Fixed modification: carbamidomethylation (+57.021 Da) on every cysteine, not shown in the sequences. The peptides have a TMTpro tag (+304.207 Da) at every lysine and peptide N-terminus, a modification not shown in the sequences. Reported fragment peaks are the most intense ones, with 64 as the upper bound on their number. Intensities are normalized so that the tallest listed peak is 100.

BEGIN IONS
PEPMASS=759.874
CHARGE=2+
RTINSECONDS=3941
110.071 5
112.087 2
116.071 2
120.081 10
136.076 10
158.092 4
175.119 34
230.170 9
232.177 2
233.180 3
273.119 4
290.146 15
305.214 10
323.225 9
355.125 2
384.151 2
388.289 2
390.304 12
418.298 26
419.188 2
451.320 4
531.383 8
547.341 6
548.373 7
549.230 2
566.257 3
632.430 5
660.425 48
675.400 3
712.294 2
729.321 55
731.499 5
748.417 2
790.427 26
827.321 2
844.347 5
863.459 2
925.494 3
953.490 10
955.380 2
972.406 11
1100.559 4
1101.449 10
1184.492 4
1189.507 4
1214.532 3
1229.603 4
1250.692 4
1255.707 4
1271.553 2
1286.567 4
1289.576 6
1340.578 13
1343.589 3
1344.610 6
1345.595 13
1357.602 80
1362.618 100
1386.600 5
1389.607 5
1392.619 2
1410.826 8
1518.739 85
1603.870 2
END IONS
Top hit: IEQDYFEDR, confident, 99%
PTMs: only the fixed ones | Calculated mass: 1517.7323 Da | Intensity explained: 49% | Cleavages seen: 8 of 8 | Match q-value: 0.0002 | Protein match: Metaxin-2 (Mtx2, F7FAZ7) | Location: 249-257 | Taxon: Rattus norvegicus
Fragment assignments: 175.119 y1 | 290.146 y2 | 419.188 y3 | 566.257 y4 | 729.321 y5 | 844.347 y6 | 972.406 y7 | 1101.449 y8 | 418.298 b1 | 547.341 b2 | 675.400 b3 | 790.427 b4 | 953.490 b5 | 1100.559 b6 | 1229.603 b7 | 158.092 y1-17 | 273.119 y2-17 | 549.230 y4-17 | 712.294 y5-17 | 827.321 y6-17 | 955.380 y7-17 | 390.304 a1 | 925.494 a5 | 1518.739 parent | 112.087 imm R-17 | 120.081 imm F | 136.076 imm Y | 305.214 whole tag

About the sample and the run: In terms of species, the sample is from Rattus norvegicus. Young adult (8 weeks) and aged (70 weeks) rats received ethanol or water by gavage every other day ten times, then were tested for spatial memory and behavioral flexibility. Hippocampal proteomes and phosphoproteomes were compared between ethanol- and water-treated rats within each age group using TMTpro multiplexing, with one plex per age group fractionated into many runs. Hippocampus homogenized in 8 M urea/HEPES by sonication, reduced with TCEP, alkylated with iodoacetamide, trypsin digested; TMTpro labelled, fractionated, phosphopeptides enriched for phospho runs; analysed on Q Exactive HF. Recorded for this sample: material: hippocampus; time: young adult (8 weeks old at start); tmt mix: ethanol gavage and water gavage rats; fraction: 9. The proteins were cleaved with trypsin. The instrument was Q Exactive HF.